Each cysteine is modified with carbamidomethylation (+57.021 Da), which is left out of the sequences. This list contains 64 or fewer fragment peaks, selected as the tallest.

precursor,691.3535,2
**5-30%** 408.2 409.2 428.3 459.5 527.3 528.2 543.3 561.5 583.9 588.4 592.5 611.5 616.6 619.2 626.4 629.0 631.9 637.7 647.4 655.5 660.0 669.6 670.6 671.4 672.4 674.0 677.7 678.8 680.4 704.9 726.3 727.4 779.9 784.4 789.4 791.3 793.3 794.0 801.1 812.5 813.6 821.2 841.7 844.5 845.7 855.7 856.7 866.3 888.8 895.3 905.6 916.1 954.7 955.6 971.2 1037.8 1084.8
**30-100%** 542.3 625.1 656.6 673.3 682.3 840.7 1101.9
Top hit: VQSLVEAINFFD - confident
PTMs: none | Elemental formula: C64H96N14O20 | Monoisotopic mass: 1380.6925 Da | Source protein: Uncharacterized protein (SELMODRAFT_428387, D8T2N1) | Neutral mass: 1380.692 Da | Cleavage: one end was not made by the enzyme | Order taken from the database: V1-V5, N9-F10, F11-D12
Peak labels:
542.3  y(4)
655.5  y(5)
855.7  y(7)
656.6  b(6)
727.4  b(7)
840.7  b(8)
1101.9  b(10)
1084.8  b(10)-NH3
428.3  y(3) or b(4)
954.7  y(8) or b(9)
682.3  parent-H2O++
543.3  y(4) isotope
841.7  b(8) isotope
856.7  y(7) isotope

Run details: Material from Selaginella moellendorffii was analysed. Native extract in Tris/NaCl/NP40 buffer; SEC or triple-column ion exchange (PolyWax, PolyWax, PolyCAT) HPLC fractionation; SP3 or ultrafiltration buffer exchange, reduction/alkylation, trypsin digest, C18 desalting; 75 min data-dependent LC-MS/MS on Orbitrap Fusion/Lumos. The enzyme used for digestion was trypsin. Instrument | Orbitrap Fusion Lumos. The fragment scans are low resolution (about ±0.5 m/z).